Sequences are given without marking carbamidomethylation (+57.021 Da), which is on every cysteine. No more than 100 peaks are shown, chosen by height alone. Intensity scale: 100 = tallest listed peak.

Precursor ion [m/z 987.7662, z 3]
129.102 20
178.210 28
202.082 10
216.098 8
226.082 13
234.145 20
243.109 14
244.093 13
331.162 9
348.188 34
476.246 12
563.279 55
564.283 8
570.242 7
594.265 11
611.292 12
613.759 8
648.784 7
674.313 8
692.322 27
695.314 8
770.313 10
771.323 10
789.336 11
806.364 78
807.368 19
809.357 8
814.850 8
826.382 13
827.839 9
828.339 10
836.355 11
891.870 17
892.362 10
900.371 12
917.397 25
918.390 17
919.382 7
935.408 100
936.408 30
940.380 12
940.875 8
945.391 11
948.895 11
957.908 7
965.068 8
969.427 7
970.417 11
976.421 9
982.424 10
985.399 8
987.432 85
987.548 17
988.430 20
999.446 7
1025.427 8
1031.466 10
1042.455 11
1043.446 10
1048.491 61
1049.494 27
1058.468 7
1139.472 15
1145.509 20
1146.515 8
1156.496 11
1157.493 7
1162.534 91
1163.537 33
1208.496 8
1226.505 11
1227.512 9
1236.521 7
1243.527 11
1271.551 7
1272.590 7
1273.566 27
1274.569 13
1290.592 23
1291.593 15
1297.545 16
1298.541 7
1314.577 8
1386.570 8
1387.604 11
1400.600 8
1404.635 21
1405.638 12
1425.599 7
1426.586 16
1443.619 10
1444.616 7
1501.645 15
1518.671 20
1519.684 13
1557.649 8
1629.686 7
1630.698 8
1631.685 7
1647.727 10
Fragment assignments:
- y2, 234.145
- y3, 348.188
- y4, 476.246
- y5, 563.279
- y6, 692.322
- y7, 806.364
- y8, 935.408
- y9, 1048.491
- y10, 1162.534
- y11, 1290.592
- y12, 1404.635
- y13, 1518.671
- y14, 1647.727
- b5, 611.292
- b7, 826.382
- b9, 1042.455
- b10, 1156.496
- b11, 1243.527
- b12, 1314.577
- b13, 1443.619
- b14, 1557.649
- b15(2+), 836.355
- b16(2+), 900.371
- y1-18, 129.102
- y3-17, 331.162
- y6-18, 674.313
- y7-17, 789.336
- y8-18, 917.397
- y9-17, 1031.466
- y10-17, 1145.509
- y11-18, 1272.590
- y11-17, 1273.566
- y12-17, 1387.604
- y13-17, 1501.645
- y14-18, 1629.686
- y14-17, 1630.698
- b5-17, 594.265
- b6-17, 695.314
- b7-17, 809.357
- b9-17, 1025.427
- b10-17, 1139.472
- b10-17(2+), 570.242
- b11-17, 1226.505
- b11-17(2+), 613.759
- b12-17, 1297.545
- b12-18(2+), 648.784
- b13-18, 1425.599
- b13-17, 1426.586
- b14-18(2+), 770.313
- b15-17(2+), 827.839
- b16-17(2+), 891.870
- b17-17(2+), 948.895
- NS internal, 202.082
- TN internal, 216.098
- EN-18 internal, 226.082
- NQ internal, 243.109
- EN internal, 244.093
- y5 isotope, 564.283
- y7 isotope, 807.368
- b15-17(2+) isotope, 828.339
- b16-17(2+) isotope, 892.362
- y8-18 isotope, 918.390
- y8-18 2nd isotope, 919.382
- y8 isotope, 936.408
- b9 isotope, 1043.446
- y9 isotope, 1049.494
- y10-17 isotope, 1146.515
- b10 isotope, 1157.493
- y10 isotope, 1163.537
- b11-17 isotope, 1227.512
- y11-17 isotope, 1274.569
- y11 isotope, 1291.593
- b12-17 isotope, 1298.541
- y12 isotope, 1405.638
- b13 isotope, 1444.616
- y13 isotope, 1519.684
- y14-17 isotope, 1631.685
Best candidate: [Acetyl]-KTN[Deamidated]SHTNSENSAENNQNLENESQNSK
How sure: 95%
Alternatives: [Acetyl]-KTNSHTN[Deamidated]SENSAENNQNLENESQNSK, probability 5%
The fragments leave the site open.
Chemical formula: C114H181N39O54
Monoisotopic mass: 2960.2616 Da
Matched intensity: 81%
Observed mass: 2960.277 Da

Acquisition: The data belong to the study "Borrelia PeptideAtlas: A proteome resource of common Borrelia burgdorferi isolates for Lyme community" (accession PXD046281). The analysed material came from Borreliella burgdorferi. Conditions of this sample: run type: fraction series; strain: B31-5A4; extract: total proteome, high pH reversed-phase fractionation; fraction: fraction 5.